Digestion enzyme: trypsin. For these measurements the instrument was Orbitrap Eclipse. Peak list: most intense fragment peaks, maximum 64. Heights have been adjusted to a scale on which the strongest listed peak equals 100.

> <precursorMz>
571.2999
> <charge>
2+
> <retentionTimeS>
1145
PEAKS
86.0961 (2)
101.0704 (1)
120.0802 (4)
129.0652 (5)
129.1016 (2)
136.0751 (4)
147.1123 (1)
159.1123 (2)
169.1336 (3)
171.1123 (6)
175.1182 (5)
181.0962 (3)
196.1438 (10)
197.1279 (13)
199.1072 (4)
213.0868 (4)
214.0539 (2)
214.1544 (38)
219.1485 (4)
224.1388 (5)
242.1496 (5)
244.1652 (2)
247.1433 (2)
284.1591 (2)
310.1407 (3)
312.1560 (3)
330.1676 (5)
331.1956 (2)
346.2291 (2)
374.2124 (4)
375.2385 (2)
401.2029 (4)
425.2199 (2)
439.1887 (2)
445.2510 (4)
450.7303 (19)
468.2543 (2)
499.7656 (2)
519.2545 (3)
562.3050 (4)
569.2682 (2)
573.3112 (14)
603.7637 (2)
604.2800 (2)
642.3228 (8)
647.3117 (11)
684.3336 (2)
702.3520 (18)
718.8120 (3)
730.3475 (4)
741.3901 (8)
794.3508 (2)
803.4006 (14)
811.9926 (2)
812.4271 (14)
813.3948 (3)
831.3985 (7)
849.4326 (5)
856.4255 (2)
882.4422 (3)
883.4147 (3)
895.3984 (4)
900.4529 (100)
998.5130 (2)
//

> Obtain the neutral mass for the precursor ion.
1140.585 Da, i.e. (m/z − 1.00728) × 2.

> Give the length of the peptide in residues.
The peptide is 12 residues long.

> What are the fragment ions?
175.1182 (y1 +R); 374.2124 (y4 +GAA); 445.2510 (y5 +A); 573.3112 (y7 +GA); 702.3520 (y8 +E); 803.4006 (y9 +T); 900.4529 (y10 +P); 450.7303 (y10 2+); 242.1496 (b2 +QI); 882.4422 (y10-H2O); 224.1388 (b2-H2O); 101.0704 (a1); 214.1544 (a2); 129.0652 (int GA); 171.1123 (int PT-CO); 181.0962 (int PT-H2O); 199.1072 (int PT); 86.0961 (imm(L/I))

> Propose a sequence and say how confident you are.
QIPTEGAAGAAR
Chance of being right: 99%

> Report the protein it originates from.
START-2 domain protein (TGME49_252430, S8FAR3), residues 142 to 153.